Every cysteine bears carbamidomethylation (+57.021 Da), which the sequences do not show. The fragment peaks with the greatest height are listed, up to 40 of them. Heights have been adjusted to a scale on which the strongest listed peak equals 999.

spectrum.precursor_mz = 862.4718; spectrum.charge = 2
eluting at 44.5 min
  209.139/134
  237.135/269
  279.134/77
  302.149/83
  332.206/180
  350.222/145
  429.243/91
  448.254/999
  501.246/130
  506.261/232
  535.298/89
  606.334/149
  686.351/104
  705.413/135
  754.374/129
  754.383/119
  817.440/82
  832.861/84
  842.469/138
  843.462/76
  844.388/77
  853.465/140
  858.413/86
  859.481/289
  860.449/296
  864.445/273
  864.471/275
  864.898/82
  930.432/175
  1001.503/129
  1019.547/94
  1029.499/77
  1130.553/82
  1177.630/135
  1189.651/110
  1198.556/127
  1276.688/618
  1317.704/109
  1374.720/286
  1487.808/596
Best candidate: HVIGGAAVTEEIVPGFK (99%)
Chemical formula: C79H126N20O23; Calculated monoisotopic mass: 1722.9305 Da; Precursor mass error: -0.8 ppm; Share of listed intensity explained: 57%; Precursor neutral mass: 1722.929 Da; Stretches of unproven order: H1-V2, G5-A6, T9-I12, P14-K17
Explained peaks: a2 (209.139); b2 (237.135); int PGF (302.149); b3-H2O (332.206); b3 (350.222); y4 (448.254); b6 (535.298); b7 (606.334); b8 (705.413); parent-H2O^2 (853.465); y9 (1019.547); b12 (1177.630); y11 (1189.651); b13 (1276.688); y13 (1317.704); y14 (1374.720); y15 (1487.808)

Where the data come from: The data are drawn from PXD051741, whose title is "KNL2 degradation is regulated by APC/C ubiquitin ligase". organism=Arabidopsis thaliana. Sample details: extract: IgG bead affinity purification, in-gel tryptic digest. The proteins had been digested by trypsin. For these measurements the instrument was maXis.